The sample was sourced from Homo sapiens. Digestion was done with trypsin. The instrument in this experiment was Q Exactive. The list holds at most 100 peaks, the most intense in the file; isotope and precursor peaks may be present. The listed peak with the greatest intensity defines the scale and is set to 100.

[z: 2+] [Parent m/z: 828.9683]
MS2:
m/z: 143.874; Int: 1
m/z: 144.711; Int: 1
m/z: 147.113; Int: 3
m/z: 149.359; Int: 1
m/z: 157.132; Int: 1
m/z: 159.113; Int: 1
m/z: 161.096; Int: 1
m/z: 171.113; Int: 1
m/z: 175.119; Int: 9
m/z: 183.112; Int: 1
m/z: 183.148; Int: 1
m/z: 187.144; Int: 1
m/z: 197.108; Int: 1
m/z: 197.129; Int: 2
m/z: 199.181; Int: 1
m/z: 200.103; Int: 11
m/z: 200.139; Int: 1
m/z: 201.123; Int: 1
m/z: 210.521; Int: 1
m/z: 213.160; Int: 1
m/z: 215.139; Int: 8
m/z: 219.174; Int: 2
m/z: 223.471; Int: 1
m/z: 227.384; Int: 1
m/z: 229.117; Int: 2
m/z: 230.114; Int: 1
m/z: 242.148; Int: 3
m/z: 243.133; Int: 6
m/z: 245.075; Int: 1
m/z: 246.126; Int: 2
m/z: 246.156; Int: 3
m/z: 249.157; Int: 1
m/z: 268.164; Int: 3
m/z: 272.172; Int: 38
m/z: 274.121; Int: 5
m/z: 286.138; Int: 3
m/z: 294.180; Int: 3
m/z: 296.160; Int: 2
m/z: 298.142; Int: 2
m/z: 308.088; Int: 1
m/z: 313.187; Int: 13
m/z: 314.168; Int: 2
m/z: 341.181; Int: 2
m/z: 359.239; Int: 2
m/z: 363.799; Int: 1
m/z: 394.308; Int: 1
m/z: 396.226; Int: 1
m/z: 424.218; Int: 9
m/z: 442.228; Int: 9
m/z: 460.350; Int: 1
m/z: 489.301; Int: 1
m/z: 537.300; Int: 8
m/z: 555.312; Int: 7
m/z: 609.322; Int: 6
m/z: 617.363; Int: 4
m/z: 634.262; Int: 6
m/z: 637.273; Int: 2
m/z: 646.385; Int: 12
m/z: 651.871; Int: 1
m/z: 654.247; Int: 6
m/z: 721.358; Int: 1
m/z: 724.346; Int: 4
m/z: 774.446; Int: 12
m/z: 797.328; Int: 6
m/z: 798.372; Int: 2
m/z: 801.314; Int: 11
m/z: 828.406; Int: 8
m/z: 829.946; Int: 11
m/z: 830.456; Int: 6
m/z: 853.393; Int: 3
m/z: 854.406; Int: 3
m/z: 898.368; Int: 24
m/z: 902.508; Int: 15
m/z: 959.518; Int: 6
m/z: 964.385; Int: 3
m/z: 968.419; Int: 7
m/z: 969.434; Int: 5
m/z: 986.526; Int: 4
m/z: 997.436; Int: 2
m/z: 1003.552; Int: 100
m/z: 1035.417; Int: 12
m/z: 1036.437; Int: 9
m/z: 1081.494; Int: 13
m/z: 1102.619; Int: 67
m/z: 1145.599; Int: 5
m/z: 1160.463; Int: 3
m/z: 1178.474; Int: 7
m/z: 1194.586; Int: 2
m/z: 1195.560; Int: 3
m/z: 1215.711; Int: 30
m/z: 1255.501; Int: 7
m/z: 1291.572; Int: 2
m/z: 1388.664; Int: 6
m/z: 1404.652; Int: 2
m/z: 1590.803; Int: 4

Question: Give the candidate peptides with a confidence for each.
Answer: ELAQLVTQQSSLIAR
Certainty: 99%

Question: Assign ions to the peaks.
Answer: 175.119 y1, 183.112 int(VT-H2O), 200.103 int(AQ), 201.123 int(VT), 213.160 int(LV), 215.139 a2, 230.114 int(TQ), 242.148 int(QL), 243.133 b2, 246.156 y2, 296.160 b3-H2O, 313.187 int(LAQ), 314.168 b3, 359.239 y3, 424.218 b4-H2O, 442.228 b4, 537.300 b5-H2O, 555.312 b5, 646.385 y6, 774.446 y7, 902.508 y8, 986.526 y9-NH3, 1003.552 y9, 1102.619 y10, 1215.711 y11

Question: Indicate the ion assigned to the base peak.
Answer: Ion: y9. m/z: 1003.552. Corresponds to the last 9 residues (TQQSSLIAR), charge 1+.

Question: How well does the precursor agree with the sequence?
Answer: Error +0.9 ppm vs. calculated m/z 828.9676.